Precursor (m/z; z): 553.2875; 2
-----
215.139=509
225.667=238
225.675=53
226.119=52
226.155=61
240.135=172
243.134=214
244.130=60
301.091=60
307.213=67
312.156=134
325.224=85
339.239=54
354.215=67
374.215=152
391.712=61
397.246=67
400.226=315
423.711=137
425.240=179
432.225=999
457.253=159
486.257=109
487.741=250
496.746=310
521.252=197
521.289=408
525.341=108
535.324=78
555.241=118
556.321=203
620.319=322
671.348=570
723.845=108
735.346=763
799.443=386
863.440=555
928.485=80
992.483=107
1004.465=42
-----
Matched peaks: 215.139: a2; 243.134: b2; 244.130: internal-KD; 374.215: y3; 400.226: y7-CH4SO++; 423.711: y7-NH3++; 432.225: y7++; 457.253: y4-CH4SO; 486.257: b4; 487.741: y8-H2O++; 496.746: y8++; 521.252: y4; 521.289: precursor-CH4SO++; 556.321: y5-CH4SO; 620.319: y5; 671.348: y6-CH4SO; 735.346: y6; 799.443: y7-CH4SO; 863.440: y7; 928.485: y8-CH4SO; 992.483: y8
Proposed sequence: LEKDVM[+15.9949]AQR
Reliability: 0.99
Monoisotopic mass: 1104.5597 Da | Intensity explained: 79% | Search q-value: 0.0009 | Neutral mass: 1104.560 Da

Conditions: Digestion: trypsin. Acquisition: HCD on Orbitrap Exploris 480.